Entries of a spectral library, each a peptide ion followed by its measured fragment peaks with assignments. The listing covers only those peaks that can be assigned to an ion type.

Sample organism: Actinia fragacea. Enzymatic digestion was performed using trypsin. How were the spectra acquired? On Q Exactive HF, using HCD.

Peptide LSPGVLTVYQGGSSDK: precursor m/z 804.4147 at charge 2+
101.072  16 (imm. Q)
129.103  79 (y1-H2O)
130.087  20 (y1-NH3)
136.076  26 (imm. Y)
147.113  42 (y1)
201.124  28 (b2)
202.083  16 (int(GGS))
254.150  87 (int(PGV))
349.151  35 (int(YQG))
367.234  30 (int(PGVL))
454.267  15 (b5)
549.340  16 (b6-H2O)
550.244  35 (y6)
661.277  16 (y7-NH3)
678.304  17 (y7)
695.354  20 (y14-H2O²⁺)
695.854  23 (y14-H2O²⁺ M+1)
704.359  70 (y14²⁺)
841.368  90 (y8)
940.434  43 (y9)
1041.483  100 (y10)
1154.566  88 (y11)
1253.632  13 (y12)
1310.654  22 (y13)
1407.706  13 (y14)
Confidence: probable

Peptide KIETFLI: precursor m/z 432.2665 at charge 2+
102.055  7 (imm. E)
120.081  100 (imm. F)
132.102  42 (y1)
242.187  6 (b2)
326.171  5 (int(IET-H2O))
344.183  6 (int(IET))
371.230  3 (b3)
454.266  3 (b4-H2O)
472.277  4 (b4)
619.346  4 (b5)
714.415  3 (b6-H2O)
732.430  3 (b6)
Confidence: probable

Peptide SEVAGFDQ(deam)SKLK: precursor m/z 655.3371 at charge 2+
101.071  14 (int(AG-CO))
102.056  7 (imm. E)
120.081  22 (imm. F)
129.066  5 (int(AG))
129.103  47 (y1-H2O)
130.087  15 (y1-NH3)
143.118  6 (int(VA-CO))
147.113  29 (y1)
171.113  8 (int(VA))
189.087  33 (a2)
201.124  10 (int(EV-CO))
217.082  100 (b2)
229.118  11 (int(EV))
316.151  39 (b3)
475.323  6 (y4)
497.764  14 (y9²⁺)
547.297  8 (y10²⁺)
604.368  9 (y5)
719.401  11 (y6)
866.464  10 (y7)
923.483  52 (y8)
994.520  64 (y9)
1093.587  18 (y10)
Confidence: confident

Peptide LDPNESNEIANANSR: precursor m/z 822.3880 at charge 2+
175.120  17 (y1)
184.108  14 (int(PN-CO))
201.123  11 (a2)
212.103  67 (int(PN))
213.087  7 (int(DP))
216.099  8 (int(NE-CO))
229.119  10 (b2)
244.093  16 (int(NE))
262.152  13 (y2)
331.125  11 (int(NES))
341.146  55 (int(PNE))
376.193  15 (y3)
428.178  14 (int(PNES))
447.232  28 (y4)
456.173  8 (int(DPNE))
542.219  11 (int(PNESN))
561.276  44 (y5)
569.257  7 (b5)
615.284  6 (y6-NH3)
632.311  100 (y6)
671.264  16 (int(PNESNE))
699.321  19 (y13-H2O²⁺)
699.818  27 (y13-NH3²⁺)
708.330  84 (y13²⁺)
745.395  73 (y7)
874.439  36 (y8)
971.463  7 (y9-NH3)
988.478  36 (y9)
1058.490  9 (y10-NH3)
1075.512  80 (y10)
1187.530  8 (y11-NH3)
1204.558  42 (y11)
1301.575  6 (y12-NH3)
1318.596  37 (y12)
1415.647  19 (y13)
Confidence: confident

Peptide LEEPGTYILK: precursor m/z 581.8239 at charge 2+
102.056  17 (imm. E)
129.103  18 (y1-H2O)
130.087  8 (y1-NH3)
136.076  12 (imm. Y)
147.113  18 (y1)
215.139  98 (a2)
231.098  10 (int(EE-CO))
238.119  5 (int(PGT-H2O))
241.082  7 (int(EE-H2O))
243.134  100 (b2)
256.130  7 (int(PGT))
259.093  11 (int(EE))
260.197  13 (y2)
372.177  11 (b3)
373.281  12 (y3)
396.237  19 (y7²⁺)
419.193  18 (int(PGTY))
532.277  21 (int(PGTYI))
536.344  12 (y4)
573.309  5 (parent-NH3²⁺)
637.392  4 (y5)
645.360  8 (int(PGTYIL))
694.412  17 (y6)
773.455  4 (y7-H2O)
791.466  84 (y7)
902.498  19 (y8-H2O)
920.510  18 (y8)
1049.549  9 (y9)
Confidence: confident